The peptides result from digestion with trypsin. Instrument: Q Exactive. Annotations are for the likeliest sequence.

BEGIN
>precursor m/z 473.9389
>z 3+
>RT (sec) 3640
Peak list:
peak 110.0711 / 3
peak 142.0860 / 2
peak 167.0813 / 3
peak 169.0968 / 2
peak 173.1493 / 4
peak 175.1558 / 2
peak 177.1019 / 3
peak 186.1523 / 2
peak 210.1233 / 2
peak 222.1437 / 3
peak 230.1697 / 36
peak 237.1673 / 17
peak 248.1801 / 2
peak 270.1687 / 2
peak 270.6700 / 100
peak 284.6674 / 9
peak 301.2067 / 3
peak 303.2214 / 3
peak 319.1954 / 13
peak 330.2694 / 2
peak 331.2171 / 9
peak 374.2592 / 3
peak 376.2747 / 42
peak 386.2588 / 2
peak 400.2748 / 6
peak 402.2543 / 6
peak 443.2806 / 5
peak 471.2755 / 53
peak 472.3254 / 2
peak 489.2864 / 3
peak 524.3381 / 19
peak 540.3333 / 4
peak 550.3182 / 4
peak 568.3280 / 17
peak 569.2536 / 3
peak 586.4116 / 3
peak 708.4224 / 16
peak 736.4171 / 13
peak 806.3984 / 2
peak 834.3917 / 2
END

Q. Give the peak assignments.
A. y1 +K(+229.16) = 376.2747, y2 2+ +P = 237.1673, y3 +L = 586.4116, b1 +(+229.16)-T = 331.2171, b2 +A = 402.2543, b3 +S(+79.97) = 569.2536, b6 +PPA = 834.3917, b3-H3PO4 = 471.2755, b4-H3PO4 = 568.3280, b6-H3PO4 = 736.4171, a1 = 303.2214, a2 = 374.2592, a6 = 806.3984, whole tag = 230.1697

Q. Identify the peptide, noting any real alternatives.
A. (+229.16)-TAS(+79.97)PPALPK(+229.16), 0.99